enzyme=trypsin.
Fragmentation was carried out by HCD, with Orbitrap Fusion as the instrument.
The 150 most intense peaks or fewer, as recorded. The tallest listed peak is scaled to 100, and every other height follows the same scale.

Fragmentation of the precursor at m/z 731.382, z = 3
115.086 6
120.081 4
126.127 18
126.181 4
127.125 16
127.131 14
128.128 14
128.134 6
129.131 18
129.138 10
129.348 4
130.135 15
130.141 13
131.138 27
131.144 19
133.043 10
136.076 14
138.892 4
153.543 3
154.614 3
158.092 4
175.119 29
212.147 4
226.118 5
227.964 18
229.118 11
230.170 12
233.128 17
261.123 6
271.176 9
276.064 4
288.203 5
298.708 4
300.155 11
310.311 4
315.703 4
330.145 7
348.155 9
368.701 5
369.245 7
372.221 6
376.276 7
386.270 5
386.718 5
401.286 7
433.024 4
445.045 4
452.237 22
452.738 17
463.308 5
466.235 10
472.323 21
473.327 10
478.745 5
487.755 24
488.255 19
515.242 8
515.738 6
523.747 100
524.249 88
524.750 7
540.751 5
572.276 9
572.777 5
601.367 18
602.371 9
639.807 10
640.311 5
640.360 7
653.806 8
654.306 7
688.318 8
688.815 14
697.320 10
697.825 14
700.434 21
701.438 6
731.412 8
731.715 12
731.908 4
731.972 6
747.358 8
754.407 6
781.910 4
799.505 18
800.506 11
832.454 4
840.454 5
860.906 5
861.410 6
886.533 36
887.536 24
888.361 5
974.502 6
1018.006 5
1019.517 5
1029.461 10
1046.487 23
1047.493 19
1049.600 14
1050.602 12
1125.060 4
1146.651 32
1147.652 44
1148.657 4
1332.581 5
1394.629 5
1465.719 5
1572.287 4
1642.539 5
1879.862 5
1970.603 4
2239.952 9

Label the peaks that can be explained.
- 126.127: reporter
- 127.125: reporter
- 127.131: reporter
- 128.128: reporter
- 128.134: reporter
- 129.131: reporter
- 129.138: reporter
- 130.135: reporter
- 130.141: reporter
- 131.138: reporter
- 131.144: reporter
- 133.043: C(cam) immonium
- 136.076: Y immonium
- 158.092: y1-NH3
- 175.119: y1
- 229.118: VE internal
- 230.170: cleaved tag
- 233.128: PY-CO internal
- 261.123: PY internal
- 271.176: y2-NH3
- 276.064: C[Carbamidomethyl]D internal
- 288.203: y2
- 300.155: VEA internal
- 330.145: PYS-H2O internal
- 348.155: PYS internal
- 386.270: b1
- 401.286: y3
- 466.235: b6^2
- 472.323: y4
- 473.327: y4 13C
- 523.747: b7^2
- 524.249: b7^2 13C
- 524.750: b7^2 13C2
- 572.276: b8^2
- 572.777: b8^2 13C
- 601.367: y5
- 602.371: y5 13C
- 640.360: b4-NH3
- 653.806: b9^2
- 654.306: b9^2 13C
- 688.318: b10-H2O^2
- 688.815: b10-NH3^2
- 697.320: b10^2
- 697.825: b10^2 13C
- 700.434: y6
- 701.438: y6 13C
- 754.407: b5-NH3
- 799.505: y7
- 800.506: y7 13C
- 860.906: b13^2
- 861.410: b13^2 13C
- 886.533: y8
- 887.536: y8 13C
- 1029.461: b7-NH3
- 1046.487: b7
- 1047.493: b7 13C
- 1049.600: y9
- 1050.602: y9 13C
- 1146.651: y10
- 1147.652: y10 13C
- 1148.657: y10 13C2

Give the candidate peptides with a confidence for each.
* [TMT6plex]-RPSSNC[Carbamidomethyl]DPYSVVEAILR (near certain)

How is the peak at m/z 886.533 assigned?
m/z 886.533 is due to y8, that is, the last 8 residues (SVVEAILR), charge 1+.

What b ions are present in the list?
b1, b6, b7, b8, b9, b10 and b13.

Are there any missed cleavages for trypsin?
It has none.

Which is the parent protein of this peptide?
Glutamine synthetase 2 cytoplasmic (Gs2, P20478), residues 347 to 363 (shared; other genes: 1).